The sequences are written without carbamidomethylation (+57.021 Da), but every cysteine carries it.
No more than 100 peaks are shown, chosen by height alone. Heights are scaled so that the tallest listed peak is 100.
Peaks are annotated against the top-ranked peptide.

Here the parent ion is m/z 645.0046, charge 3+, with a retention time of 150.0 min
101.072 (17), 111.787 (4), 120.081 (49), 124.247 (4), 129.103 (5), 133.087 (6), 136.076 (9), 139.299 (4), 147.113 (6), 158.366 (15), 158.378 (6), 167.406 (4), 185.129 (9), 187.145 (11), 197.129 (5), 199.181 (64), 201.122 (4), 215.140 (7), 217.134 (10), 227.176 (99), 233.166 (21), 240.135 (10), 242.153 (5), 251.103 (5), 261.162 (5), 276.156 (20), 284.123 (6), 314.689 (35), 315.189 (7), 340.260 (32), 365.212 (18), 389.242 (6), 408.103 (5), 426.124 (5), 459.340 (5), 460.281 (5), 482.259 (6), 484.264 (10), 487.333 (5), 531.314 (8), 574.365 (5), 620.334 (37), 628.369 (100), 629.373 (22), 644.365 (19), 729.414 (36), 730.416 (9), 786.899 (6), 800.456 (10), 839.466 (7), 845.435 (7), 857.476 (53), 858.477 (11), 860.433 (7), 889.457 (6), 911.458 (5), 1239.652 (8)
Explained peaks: 101.072 [immonium Q] | 120.081 [immonium F] | 129.103 [y1-H2O] | 147.113 [y1] | 185.129 [internal AI] | 199.181 [a2] | 227.176 [b2] | 233.166 [internal LF-CO] | 240.135 [internal PAA] | 261.162 [internal LF] | 276.156 [y2] | 314.689 [y6++] | 315.189 [y6++ iso1] | 340.260 [b3] | 365.212 [y7++] | 389.242 [y3] | 460.281 [y4] | 484.264 [y10-H2O++] | 487.333 [b4] | 531.314 [y5] | 574.365 [b5] | 628.369 [y6] | 629.373 [y6 iso1] | 729.414 [y7] | 730.416 [y7 iso1] | 800.456 [y8] | 839.466 [y9-H2O] | 857.476 [y9] | 858.477 [y9 iso1]
Possible identities: {"LLLFSDGN[Deamidated]SQGATPAAIEK": 0.75, "LLLFSDGNSQ[Deamidated]GATPAAIEK": 0.25}
Same sequence; the site is what is uncertain.
Organism: Homo sapiens | Observed mass: 1931.992 Da

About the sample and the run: Sample organism: Homo sapiens. Digest: trypsin. The data were collected using HCD fragmentation.